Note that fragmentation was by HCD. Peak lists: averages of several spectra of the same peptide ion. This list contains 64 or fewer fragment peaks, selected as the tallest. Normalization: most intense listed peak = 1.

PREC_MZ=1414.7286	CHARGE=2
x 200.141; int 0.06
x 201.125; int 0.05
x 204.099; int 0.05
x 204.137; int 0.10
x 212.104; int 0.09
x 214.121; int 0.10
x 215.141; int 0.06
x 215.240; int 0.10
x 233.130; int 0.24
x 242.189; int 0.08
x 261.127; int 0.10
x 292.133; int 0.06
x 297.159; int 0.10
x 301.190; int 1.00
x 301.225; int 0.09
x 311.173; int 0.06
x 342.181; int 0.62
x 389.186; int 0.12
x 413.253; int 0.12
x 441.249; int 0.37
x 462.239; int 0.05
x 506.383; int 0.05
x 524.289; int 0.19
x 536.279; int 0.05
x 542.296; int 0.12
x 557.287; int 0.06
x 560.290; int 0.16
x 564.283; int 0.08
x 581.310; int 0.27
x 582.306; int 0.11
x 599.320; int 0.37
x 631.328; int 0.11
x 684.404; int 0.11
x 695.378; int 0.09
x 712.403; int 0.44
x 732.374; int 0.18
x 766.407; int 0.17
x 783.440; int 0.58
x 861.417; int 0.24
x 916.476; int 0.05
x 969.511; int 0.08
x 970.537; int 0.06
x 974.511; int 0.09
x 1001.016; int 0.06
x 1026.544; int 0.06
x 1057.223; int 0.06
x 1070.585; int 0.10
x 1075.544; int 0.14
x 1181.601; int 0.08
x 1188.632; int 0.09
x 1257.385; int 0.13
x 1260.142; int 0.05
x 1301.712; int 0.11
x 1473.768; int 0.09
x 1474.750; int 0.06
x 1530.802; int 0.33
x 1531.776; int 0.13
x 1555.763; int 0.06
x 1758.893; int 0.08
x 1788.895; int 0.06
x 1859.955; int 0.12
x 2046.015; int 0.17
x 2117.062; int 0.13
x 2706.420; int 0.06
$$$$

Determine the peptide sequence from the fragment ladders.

The precursor, m/z 1414.7286 with charge state 2+, has neutral mass 2827.443 Da.

y ladder, read from the C-terminal end, beginning with water plus a proton (19.018):
y2 204.137: +185.119 = maybe G + K; order not shown
y3 301.190: +97.053 = P
y5 560.290: +259.100 = maybe C + R, or M + Q; order not shown
y6 631.328: +71.038 = A
y7 732.374: +101.046 = T
y8 861.417: +129.043 = E
y9 974.511: +113.094 = L/I
y10 1075.544: +101.033 = T
y11 1188.632: +113.088 = L/I
y12 1301.712: +113.080 = L/I
y14 1473.768: +172.056 = maybe D + G; order not shown
y15 1530.802: +57.034 = G
y17 1758.893: +228.091 = maybe M + P, or N + N; order not shown
y18 1859.955: +101.062 = T
y19 2046.015: +186.060 = W
y20 2117.062: +71.047 = A
From: last y ion; to: whole peptide (MH+); difference: 711.39 = a gap, not read here

Reading from the N-terminal end, the b series starts at a proton (1.007):
b2 214.121: +213.114 = maybe G + R, or N + V; order not shown
b3 342.181: +128.060 = Q
b4 441.249: +99.068 = V
b5 542.296: +101.047 = T
b6 599.320: +57.024 = G
b7 712.403: +113.083 = L/I
b8 783.440: +71.037 = A
b9 969.511: +186.071 = W

That gives [gap 213.114]QVTGLAWT[gap 228.091]G[gap 172.056]LLTLETA[gap 259.100]P[gap 185.119]; these steps do not settle the rest. I and L are not distinguished.

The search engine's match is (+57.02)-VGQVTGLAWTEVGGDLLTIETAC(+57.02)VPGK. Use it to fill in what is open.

(+57.02)-VG accounts for the 213.114 gap (calc. 213.111).
EV accounts for the 228.091 gap (calc. 228.111).
GD accounts for the 172.056 gap (calc. 172.048).
C(+57.02)V accounts for the 259.100 gap (calc. 259.099).
GK accounts for the 185.119 gap (calc. 185.116).
The peptide's calculated mass is 2827.443 Da.

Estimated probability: 0.99
Ions assigned:
* 204.137 = y2
* 301.190 = y3
* 560.290 = y5
* 631.328 = y6
* 732.374 = y7
* 861.417 = y8
* 974.511 = y9
* 1075.544 = y10
* 1188.632 = y11
* 1301.712 = y12
* 1473.768 = y14
* 1530.802 = y15
* 1758.893 = y17
* 1859.955 = y18
* 2046.015 = y19
* 2117.062 = y20
* 214.121 = b2
* 342.181 = b3
* 441.249 = b4
* 542.296 = b5
* 599.320 = b6
* 712.403 = b7
* 783.440 = b8
* 969.511 = b9
* 1070.585 = b10
* 524.289 = b5-H2O
* 581.310 = b6-H2O
* 695.378 = b7-NH3
* 766.407 = b8-NH3
* 1181.601 = b11-H2O
* 413.253 = a4
* 684.404 = a7
* 201.125 = VT internal
* 215.141 = LT internal
* 582.306 = b6-H2O isotope
* 1474.750 = y14 isotope